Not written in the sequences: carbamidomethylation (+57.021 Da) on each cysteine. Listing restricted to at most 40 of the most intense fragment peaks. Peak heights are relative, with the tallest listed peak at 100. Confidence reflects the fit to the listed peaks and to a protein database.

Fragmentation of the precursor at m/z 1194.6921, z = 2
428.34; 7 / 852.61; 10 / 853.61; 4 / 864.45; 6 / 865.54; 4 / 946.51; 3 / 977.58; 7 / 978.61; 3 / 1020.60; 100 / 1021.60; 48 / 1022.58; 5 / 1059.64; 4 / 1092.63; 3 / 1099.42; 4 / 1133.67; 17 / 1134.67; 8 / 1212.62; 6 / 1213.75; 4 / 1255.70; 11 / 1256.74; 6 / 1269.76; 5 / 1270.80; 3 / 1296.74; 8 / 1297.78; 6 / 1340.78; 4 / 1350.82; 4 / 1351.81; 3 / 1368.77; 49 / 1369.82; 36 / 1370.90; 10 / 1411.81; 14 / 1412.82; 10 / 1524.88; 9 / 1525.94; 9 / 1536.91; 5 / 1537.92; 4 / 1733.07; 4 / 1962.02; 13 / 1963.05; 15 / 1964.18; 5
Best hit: GVPLVLDAVIDYLPAPVDIPAIK, probable, 90%
Mods: none
Theoretical neutral mass: 2387.3716 Da
Precursor neutral mass: 2387.370 Da
Residues whose order the peaks leave open: G1-V9, P14-A15, P16-V17, D18-I19, P20-K23
Explained peaks: y(4) (428.34); y(8) (852.61); y(10) (1020.60); y(11) (1133.67); y(12) (1296.74); y(13) (1411.81); y(14) (1524.88); b(9) (864.45); b(10) (977.58); b(11) (1092.63); b(12) (1255.70); b(13) (1368.77); b(15) (1536.91); b(17) (1733.07); b(13)-H2O (1350.82); a(13) (1340.78); y(8) isotope (853.61); b(9) isotope (865.54); b(10) isotope (978.61); y(10) isotope (1021.60); y(11) isotope (1134.67); b(12) isotope (1256.74); y(12) isotope (1297.78); b(13)-H2O isotope (1351.81); b(13) isotope (1369.82); y(13) isotope (1412.82); y(14) isotope (1525.94); b(15) isotope (1537.92)

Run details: Digested with trypsin. Peptides were fragmented with CID and the spectra were recorded on LTQ Orbitrap Velos. Low-resolution MS/MS; allow 0.5 m/z on fragment masses.